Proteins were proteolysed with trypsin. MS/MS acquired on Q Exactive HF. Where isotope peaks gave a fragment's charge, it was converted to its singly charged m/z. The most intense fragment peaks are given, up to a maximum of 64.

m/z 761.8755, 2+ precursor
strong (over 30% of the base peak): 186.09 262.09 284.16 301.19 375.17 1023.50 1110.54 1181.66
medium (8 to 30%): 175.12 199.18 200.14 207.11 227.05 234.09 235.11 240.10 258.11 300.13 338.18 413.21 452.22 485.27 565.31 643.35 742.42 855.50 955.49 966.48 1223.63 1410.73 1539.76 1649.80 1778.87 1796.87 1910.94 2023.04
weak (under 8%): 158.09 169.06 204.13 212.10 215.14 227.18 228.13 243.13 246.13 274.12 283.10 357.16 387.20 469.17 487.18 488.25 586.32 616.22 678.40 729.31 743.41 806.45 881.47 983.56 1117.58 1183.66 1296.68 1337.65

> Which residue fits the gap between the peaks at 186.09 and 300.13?
That is a gap of 114.04, so it matches asparagine (N) (residue mass 114.04).

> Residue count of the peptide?
It has 13 residues.

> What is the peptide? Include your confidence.
NANLSGC[Carbamidomethyl]QIINYR
Certainty: very strong

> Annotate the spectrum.
158.09: a2; 169.06: b2-NH3; 175.12: y1; 186.09: b2; 283.10: b3-NH3; 300.13: b3; 338.18: y2; 413.21: b4; 452.22: y3; 565.31: y4; 678.40: y5; 806.45: y6; 966.48: y7; 1023.50: y8; 1110.54: y9; 1223.63: y10

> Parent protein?
Clathrin heavy chain (BJF96_g10103, A0A2J8E1J3), residues 148 to 160.

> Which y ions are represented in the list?
y1, y2, y3, y4, y5, y6, y7, y8, y9 and y10.

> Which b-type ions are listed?
b2, b3 and b4.

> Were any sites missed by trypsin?
Count: 0.